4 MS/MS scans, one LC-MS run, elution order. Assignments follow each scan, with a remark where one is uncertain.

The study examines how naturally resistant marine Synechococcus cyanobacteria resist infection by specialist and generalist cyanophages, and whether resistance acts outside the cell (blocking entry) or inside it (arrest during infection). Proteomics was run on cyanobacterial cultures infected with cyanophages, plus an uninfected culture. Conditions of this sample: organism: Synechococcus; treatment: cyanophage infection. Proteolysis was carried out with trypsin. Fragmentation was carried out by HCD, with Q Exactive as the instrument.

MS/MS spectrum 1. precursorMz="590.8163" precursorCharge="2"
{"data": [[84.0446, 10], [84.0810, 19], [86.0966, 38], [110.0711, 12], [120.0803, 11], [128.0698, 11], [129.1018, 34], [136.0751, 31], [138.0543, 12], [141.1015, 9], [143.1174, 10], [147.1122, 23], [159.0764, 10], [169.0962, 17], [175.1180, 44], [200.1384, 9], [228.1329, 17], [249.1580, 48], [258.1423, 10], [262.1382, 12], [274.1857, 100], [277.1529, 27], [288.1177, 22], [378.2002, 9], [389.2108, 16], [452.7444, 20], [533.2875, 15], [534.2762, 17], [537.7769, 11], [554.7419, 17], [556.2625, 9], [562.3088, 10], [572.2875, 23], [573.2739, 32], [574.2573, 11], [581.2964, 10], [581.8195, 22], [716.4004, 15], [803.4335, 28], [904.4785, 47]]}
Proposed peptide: IYTSGTTGRPK
Match confidence: high
Fragment assignments: 147.1122 -> y1, 716.4004 -> y7, 803.4335 -> y8, 904.4785 -> y9, 452.7444 -> y9^2, 534.2762 -> y10^2, 277.1529 -> b2, 378.2002 -> b3, 129.1018 -> y1-H2O, 249.1580 -> a2, 84.0810 -> imm(K-NH3), 86.0966 -> imm(L/I), 136.0751 -> imm(Y)

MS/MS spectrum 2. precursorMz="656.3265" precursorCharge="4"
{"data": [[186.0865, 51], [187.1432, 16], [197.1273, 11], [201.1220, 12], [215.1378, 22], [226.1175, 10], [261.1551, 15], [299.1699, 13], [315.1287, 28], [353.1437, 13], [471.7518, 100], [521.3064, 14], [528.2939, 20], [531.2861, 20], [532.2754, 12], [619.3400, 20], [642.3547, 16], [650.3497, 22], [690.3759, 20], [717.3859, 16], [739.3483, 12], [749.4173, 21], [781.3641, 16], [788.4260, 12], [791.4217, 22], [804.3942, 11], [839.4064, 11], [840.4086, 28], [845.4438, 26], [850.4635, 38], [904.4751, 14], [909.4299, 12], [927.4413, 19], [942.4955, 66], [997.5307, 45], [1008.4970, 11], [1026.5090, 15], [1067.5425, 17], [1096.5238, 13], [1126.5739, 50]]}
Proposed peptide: ELN(deam)QPIIM(ox)HDFITGGFTANTGLSK via the M+1 peak
Match confidence: low
Alternatives: ELNQ(deam)PIIM(ox)HDFITGGFTANTGLSK via the M+1 peak (very low)
Fragment assignments (first sequence): 619.3400 -> y6, 690.3759 -> y7, 791.4217 -> y8, 215.1378 -> a2

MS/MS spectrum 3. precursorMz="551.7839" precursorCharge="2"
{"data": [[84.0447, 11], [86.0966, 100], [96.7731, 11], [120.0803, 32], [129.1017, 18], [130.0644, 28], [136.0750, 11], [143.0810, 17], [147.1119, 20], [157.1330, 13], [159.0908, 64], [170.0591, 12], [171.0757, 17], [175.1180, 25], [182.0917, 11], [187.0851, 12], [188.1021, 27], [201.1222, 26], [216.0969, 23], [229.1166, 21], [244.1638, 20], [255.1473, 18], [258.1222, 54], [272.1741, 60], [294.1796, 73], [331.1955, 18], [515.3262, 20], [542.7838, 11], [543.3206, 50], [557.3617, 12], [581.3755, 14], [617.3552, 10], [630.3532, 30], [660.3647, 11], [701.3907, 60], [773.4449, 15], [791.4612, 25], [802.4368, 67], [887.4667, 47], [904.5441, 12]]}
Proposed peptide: NTWADILNR
Match confidence: low
Alternatives: NTWADIINR (low)
Fragment assignments (first sequence): 175.1180 -> y1, 515.3262 -> y4, 630.3532 -> y5, 701.3907 -> y6, 887.4667 -> y7, 216.0969 -> b2, 188.1021 -> a2, 86.0966 -> imm(L/I), 159.0908 -> imm(W)

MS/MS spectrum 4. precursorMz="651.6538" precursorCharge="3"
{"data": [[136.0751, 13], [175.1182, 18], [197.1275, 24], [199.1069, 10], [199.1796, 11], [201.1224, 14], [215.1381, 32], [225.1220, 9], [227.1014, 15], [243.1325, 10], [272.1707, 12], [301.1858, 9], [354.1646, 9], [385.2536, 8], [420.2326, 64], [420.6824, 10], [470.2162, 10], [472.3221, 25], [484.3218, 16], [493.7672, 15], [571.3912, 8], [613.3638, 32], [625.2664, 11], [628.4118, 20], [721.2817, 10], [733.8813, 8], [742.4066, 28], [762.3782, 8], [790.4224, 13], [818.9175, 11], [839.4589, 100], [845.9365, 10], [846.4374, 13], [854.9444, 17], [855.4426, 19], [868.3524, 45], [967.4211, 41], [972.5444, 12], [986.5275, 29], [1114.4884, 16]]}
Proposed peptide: DQPHENFVFPEEVLPR
Match confidence: high
Fragment assignments: 175.1182 -> y1, 272.1707 -> y2, 385.2536 -> y3, 484.3218 -> y4, 613.3638 -> y5, 742.4066 -> y6, 839.4589 -> y7, 420.2326 -> y7^2, 986.5275 -> y8, 493.7672 -> y8^2, 721.2817 -> b6, 868.3524 -> b7, 967.4211 -> b8, 1114.4884 -> b9, 199.1069 -> int(PE-CO), 227.1014 -> int(PE), 625.2664 -> int(PHENF)